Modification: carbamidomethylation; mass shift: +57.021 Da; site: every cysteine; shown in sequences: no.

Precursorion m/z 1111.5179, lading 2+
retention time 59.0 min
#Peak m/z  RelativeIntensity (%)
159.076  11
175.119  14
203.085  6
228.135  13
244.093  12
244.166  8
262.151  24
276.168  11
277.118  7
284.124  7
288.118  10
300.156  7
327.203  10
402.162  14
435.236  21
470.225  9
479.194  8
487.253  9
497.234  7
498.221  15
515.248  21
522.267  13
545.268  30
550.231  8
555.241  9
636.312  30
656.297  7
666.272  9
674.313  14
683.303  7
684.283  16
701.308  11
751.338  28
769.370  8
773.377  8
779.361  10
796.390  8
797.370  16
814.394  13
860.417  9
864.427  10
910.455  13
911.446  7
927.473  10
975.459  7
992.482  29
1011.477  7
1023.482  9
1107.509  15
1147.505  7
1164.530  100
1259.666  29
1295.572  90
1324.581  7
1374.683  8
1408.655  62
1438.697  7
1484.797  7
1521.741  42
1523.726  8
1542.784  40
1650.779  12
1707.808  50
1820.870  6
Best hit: SAENLGELLMGDQIDNSPYR (prob. 45%) or SAENLGEILMGDQIDNSPYR (prob. 45%)
These differ only by I and L, which have the same mass.
Neutral mass: 2221.021 Da
What each peak is for the first candidate: [(159.076, "b2"), (175.119, "y1"), (228.135, "internal NL"), (244.093, "internal EN"), (288.118, "b3"), (300.156, "internal LGE"), (402.162, "b4"), (435.236, "y3"), (487.253, "a5"), (497.234, "b5-18"), (498.221, "b5-17"), (515.248, "b5"), (522.267, "y4"), (555.241, "b6-17"), (636.312, "y5"), (683.303, "b7-18"), (684.283, "b7-17"), (701.308, "b7"), (751.338, "y6"), (796.390, "b8-18"), (797.370, "b8-17"), (814.394, "b8"), (864.427, "y7"), (910.455, "b9-17"), (927.473, "b9"), (975.459, "y8-17"), (992.482, "y8"), (1023.482, "y18-18^2+"), (1107.509, "y9"), (1147.505, "y10-17"), (1164.530, "y10"), (1295.572, "y11"), (1408.655, "y12"), (1521.741, "y13"), (1650.779, "y14"), (1707.808, "y15"), (1820.870, "y16")]

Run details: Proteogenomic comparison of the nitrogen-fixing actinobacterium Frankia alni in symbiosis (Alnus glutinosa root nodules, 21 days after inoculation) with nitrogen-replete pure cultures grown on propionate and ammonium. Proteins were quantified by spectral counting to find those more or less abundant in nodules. Conditions of this sample: organism: Frankia alni; strain: ACN14a. The proteins were cleaved with trypsin. The data come from Q Exactive HF.